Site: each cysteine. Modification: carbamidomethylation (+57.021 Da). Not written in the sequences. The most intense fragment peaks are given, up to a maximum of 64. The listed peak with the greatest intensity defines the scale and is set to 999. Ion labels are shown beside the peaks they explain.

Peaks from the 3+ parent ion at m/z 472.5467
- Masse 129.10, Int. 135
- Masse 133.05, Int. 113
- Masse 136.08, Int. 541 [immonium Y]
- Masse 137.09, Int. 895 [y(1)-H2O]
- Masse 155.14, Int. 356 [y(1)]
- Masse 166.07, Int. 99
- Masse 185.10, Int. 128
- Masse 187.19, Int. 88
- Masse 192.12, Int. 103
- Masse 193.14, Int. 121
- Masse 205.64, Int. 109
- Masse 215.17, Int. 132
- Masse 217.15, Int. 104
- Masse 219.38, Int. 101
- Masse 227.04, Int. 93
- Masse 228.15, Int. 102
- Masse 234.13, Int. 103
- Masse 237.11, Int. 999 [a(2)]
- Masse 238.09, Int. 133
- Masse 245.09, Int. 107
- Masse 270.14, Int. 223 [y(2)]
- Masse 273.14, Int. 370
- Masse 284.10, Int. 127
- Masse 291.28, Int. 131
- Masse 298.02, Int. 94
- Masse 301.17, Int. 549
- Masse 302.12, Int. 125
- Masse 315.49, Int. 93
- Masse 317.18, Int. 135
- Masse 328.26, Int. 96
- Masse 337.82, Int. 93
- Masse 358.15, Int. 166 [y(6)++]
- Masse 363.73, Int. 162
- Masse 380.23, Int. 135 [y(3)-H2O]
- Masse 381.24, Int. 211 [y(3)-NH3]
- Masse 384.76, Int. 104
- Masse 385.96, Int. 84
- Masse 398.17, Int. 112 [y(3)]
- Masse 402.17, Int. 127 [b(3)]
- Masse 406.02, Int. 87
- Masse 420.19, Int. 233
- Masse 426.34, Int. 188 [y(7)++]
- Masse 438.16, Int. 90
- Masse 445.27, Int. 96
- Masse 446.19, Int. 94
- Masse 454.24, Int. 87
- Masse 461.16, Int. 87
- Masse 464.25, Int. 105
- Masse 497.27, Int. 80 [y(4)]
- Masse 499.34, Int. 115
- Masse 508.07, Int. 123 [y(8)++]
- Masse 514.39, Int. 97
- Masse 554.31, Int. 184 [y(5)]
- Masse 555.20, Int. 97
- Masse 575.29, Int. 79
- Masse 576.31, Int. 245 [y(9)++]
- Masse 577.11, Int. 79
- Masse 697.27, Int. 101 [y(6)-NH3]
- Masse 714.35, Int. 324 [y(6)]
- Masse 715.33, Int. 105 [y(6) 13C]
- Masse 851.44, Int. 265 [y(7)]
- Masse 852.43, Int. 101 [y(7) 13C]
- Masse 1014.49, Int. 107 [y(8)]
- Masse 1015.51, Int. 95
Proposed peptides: {"TYHYHCGVQDK(+8)": "confident, 99%"}
PTMs: a heavy SILAC label on K11; Chemical formula: C55[13C]6H86N16[15N]2O19S; Protein match: PHD finger protein 6 (PHF6, Q8IWS0); Protein positions: 300-310; Taxon: Homo sapiens; Observed mass: 1414.618 Da; Order not shown by the fragments: T1-Y2

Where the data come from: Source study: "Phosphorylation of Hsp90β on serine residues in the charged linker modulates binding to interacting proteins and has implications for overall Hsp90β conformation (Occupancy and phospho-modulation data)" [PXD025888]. The origin of the sample is Homo sapiens. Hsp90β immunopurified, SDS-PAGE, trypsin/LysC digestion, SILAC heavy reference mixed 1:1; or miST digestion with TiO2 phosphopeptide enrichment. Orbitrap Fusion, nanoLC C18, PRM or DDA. Instrument: Orbitrap Fusion. Fragment masses are of low resolution, good to about 0.5 m/z.